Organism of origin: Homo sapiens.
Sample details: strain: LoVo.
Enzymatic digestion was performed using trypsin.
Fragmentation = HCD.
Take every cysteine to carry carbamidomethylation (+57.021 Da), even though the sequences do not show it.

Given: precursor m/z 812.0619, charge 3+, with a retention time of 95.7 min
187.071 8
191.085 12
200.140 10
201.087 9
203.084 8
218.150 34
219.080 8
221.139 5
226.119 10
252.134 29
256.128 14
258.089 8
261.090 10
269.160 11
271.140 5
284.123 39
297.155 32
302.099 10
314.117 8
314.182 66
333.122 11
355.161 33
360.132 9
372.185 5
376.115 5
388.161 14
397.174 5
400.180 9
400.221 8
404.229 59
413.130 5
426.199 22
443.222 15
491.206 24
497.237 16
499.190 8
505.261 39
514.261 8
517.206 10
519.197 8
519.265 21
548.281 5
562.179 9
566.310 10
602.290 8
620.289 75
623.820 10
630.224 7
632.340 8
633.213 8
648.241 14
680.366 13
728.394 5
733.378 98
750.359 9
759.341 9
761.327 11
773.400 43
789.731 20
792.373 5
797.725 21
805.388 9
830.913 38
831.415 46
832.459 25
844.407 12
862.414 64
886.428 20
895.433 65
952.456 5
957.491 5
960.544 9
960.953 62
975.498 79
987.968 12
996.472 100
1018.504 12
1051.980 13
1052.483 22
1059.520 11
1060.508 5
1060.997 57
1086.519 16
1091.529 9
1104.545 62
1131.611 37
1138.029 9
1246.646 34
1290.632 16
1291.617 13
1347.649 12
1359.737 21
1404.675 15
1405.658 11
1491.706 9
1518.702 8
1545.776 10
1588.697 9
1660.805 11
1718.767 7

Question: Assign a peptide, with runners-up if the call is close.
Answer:
- [Carbamyl]-AAKEAMEDGEIDGNKVTLDWAK	very strong

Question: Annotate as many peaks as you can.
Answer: y2 218.15 | y3 404.23 | y4 519.27 | y5 632.34 | y6 733.38 | y7 832.46 | y8 960.54 | y10 1131.61 | y10²⁺ 566.31 | y11 1246.65 | y11²⁺ 623.82 | y12 1359.74 | y12²⁺ 680.37 | y14 1545.78 | y14²⁺ 773.40 | y15 1660.81 | y15²⁺ 830.91 | y16²⁺ 895.43 | y17²⁺ 960.95 | y18²⁺ 996.47 | y19²⁺ 1061.00 | y20³⁺ 750.36 | b3 314.18 | b4 443.22 | b5 514.26 | y2-H2O 200.14 | y16-H2O²⁺ 886.43 | y18-NH3²⁺ 987.97 | y19-H2O²⁺ 1051.98 | y19-NH3²⁺ 1052.48 | b3-NH3 297.16 | b4-NH3 426.20 | b5-NH3 497.24 | int. GE 187.07 | int. EA 201.09 | int. AM 203.08 | int. ME 261.09 | int. EDG 302.10 | int. MED 376.12 | int. IDGN 400.18 | int. AKEA 400.22 | y15²⁺ iso1 831.42